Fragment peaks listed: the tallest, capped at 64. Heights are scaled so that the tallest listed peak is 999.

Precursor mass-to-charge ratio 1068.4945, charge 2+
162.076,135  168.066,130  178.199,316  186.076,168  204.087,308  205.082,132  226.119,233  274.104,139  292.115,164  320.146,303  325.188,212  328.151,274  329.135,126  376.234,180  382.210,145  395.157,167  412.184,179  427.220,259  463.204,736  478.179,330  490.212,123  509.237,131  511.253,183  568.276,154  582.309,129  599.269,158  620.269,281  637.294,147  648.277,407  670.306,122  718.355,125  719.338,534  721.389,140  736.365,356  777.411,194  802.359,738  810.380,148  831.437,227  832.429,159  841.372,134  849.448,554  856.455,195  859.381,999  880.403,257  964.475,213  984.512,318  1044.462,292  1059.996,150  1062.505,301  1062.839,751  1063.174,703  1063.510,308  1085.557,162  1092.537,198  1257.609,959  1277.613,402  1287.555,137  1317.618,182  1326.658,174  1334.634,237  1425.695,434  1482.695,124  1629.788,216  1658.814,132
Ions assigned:
205.082 y(2)
292.115 y(3)
478.179 y(5)
802.359 y(9)
859.381 y(10)
1044.462 y(12)
1287.555 y(14)
226.119 b(2)
412.184 b(4)
509.237 b(5)
637.294 b(6)
736.365 b(7)
849.448 b(8)
964.475 b(9)
1092.537 b(10)
1277.613 b(12)
1334.634 b(13)
1658.814 b(17)
274.104 y(3)-18
841.372 y(10)-18
395.157 b(4)-17
620.269 b(6)-17
718.355 b(7)-18
719.338 b(7)-17
831.437 b(8)-18
832.429 b(8)-17
1317.618 b(13)-17
325.188 PQV internal
511.253 PGGIAD internal
ID: QPDAPQVIDQGQGPGGIADSGE
Certainty: 99%
Runners-up: -
Mass error: -1.1 ppm | Explained intensity: 45% | Backbone bonds with an ion: 13 of 21 | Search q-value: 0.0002 | From protein: Lon protease homolog 2, peroxisomal (LOC112286968, A0A2K1K325) | Organism: Physcomitrium patens | Observed mass: 2134.974 Da
Probable second peptide in the scan: LVDRDSGLQTGDPAGFTATDT, charge 2, m/z 1069.00; its peaks: b(8) 856.455, y(9) 880.403, b(9) 984.512, b(10) 1085.557, b(12) 1257.609, b(14) 1425.695, b(16) 1629.788

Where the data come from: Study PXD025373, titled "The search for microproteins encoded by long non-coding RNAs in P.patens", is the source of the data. The sample originates from Physcomitrium patens. Conditions of this sample: material: gametophore; extract: endogenous peptides. No digest: the peptides were measured without adding a protease. The peptide ions were fragmented by HCD; the mass spectrometer was Q Exactive HF.